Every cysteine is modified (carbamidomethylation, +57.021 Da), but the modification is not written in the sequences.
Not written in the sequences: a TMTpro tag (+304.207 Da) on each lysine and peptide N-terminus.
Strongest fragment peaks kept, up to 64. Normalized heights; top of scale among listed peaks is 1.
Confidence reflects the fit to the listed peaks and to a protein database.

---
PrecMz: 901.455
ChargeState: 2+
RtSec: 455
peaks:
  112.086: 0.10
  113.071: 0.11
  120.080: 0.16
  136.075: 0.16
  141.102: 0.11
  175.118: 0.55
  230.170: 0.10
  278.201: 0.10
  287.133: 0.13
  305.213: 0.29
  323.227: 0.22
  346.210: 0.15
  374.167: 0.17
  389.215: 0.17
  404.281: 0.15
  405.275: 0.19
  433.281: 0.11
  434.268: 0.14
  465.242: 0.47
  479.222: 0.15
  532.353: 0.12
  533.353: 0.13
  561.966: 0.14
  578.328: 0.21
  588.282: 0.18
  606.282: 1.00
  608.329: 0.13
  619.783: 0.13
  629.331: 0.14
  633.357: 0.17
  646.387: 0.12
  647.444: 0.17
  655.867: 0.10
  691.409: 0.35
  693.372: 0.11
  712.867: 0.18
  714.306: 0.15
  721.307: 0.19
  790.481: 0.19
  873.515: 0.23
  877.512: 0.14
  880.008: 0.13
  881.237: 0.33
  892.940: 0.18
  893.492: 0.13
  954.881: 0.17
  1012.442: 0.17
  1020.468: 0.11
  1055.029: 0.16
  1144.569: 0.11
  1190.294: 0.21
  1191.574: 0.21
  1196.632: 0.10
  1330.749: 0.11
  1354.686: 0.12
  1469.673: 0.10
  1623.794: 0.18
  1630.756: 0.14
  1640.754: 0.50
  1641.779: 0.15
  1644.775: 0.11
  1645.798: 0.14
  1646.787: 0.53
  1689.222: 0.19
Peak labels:
112.09 → R-NH3 immonium
120.08 → F immonium
175.12 → y1
287.13 → y2-NH3
305.21 → intact tag
374.17 → y3-NH3
465.24 → b1
578.33 → b2
606.28 → y5
691.41 → b3
721.31 → y6
790.48 → b4
877.51 → b5
892.94 → parent-NH3²⁺
1012.44 → y9
1196.63 → b8
Call: CLLVSGFDSQSER
ID confidence: 0.99
Modified residues: only the fixed ones
Calculated monoisotopic mass: 1800.9001 Da
Explained intensity: 36%
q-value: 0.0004
Source protein: Coronin-7 (CORO7, P57737)
Protein positions: 695-707
Protein's organism: Homo sapiens
Measured neutral mass: 1800.895 Da

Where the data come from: Sample species: Homo sapiens. Recorded for this sample: run type: fraction series; material: spinal cord tissue; extract: high-pH reversed-phase peptide fraction; fraction: 86. For digestion, trypsin was used. Spectra were recorded on Orbitrap Astral using HCD fragmentation.